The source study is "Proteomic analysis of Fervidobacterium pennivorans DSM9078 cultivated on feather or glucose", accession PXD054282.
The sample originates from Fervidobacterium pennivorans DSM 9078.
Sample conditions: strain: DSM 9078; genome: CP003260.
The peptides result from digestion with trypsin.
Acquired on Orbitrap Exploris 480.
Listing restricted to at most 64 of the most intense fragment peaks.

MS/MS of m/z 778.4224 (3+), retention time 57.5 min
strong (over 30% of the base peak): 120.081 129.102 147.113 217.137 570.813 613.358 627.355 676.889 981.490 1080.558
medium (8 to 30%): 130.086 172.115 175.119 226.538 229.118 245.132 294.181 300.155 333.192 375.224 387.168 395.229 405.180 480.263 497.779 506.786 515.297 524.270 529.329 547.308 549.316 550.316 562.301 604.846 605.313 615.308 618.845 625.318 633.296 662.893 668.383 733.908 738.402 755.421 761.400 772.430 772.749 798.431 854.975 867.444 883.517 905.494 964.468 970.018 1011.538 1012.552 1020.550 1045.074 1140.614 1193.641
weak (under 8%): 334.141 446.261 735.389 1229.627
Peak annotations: 147.113 -> y1, 294.181 -> y2, 395.229 -> y3, 524.270 -> y4, 625.318 -> y5, 738.402 -> y6, 867.444 -> y7, 981.490 -> y8, 1080.558 -> y9, 1193.641 -> y10, 1045.074 -> y17^2, 245.132 -> b2, 529.329 -> b4, 755.421 -> b6, 883.517 -> b7, 1012.552 -> b8, 506.786 -> b8^2, 1140.614 -> b9, 570.813 -> b9^2, 627.355 -> b10^2, 676.889 -> b11^2, 733.908 -> b12^2, 798.431 -> b13^2, 854.975 -> b14^2, 905.494 -> b15^2, 970.018 -> b16^2, 1020.550 -> b17^2, 129.102 -> y1-H2O, 130.086 -> y1-NH3, 964.468 -> y8-NH3, 497.779 -> b8-H2O^2, 562.301 -> b9-NH3^2, 618.845 -> b10-NH3^2, 1011.538 -> b17-H2O^2, 217.137 -> a2, 772.749 -> precursor-NH3^3, 120.081 -> imm. F
Match: MLKRPEKEQLVNELTETFK - confident, 99%
PTMs: none
Chemical formula: C103H173N27O32S
Calculated mass: 2332.2461 Da
Mass error: -0.3 ppm
Bonds covered: 15 of 18
Order taken from the database: M1-L2, K3-R4, P5-E6